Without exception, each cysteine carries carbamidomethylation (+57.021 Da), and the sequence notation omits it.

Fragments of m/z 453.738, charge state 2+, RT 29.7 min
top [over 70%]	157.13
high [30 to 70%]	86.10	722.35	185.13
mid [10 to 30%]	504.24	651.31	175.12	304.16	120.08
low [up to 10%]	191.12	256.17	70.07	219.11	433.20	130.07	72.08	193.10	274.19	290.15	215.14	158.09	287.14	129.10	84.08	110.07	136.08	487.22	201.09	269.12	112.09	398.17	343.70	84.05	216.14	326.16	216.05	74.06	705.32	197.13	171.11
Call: AIAFAEER
Confidence: 99%
Monoisotopic mass: 905.4607 Da | Intensity explained: 89% | Taxon: Frankia alni | Observed mass: 905.461 Da
Ions assigned:
84.05,E-H2O immonium
86.10,L/I immonium
112.09,R-NH3 immonium
120.08,F immonium
157.13,a2
158.09,y1-NH3
175.12,y1
185.13,b2
191.12,internal AF-CO
201.09,internal AE
219.11,internal AF
256.17,b3
287.14,y2-NH3
290.15,internal AFA
304.16,y2
326.16,y5++
433.20,y3
487.22,y4-NH3
504.24,y4
651.31,y5
705.32,y6-NH3
722.35,y6

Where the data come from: The sample was sourced from Frankia alni ACN14a. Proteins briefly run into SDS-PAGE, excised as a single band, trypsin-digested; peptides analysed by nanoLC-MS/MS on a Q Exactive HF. The digest was prepared with trypsin.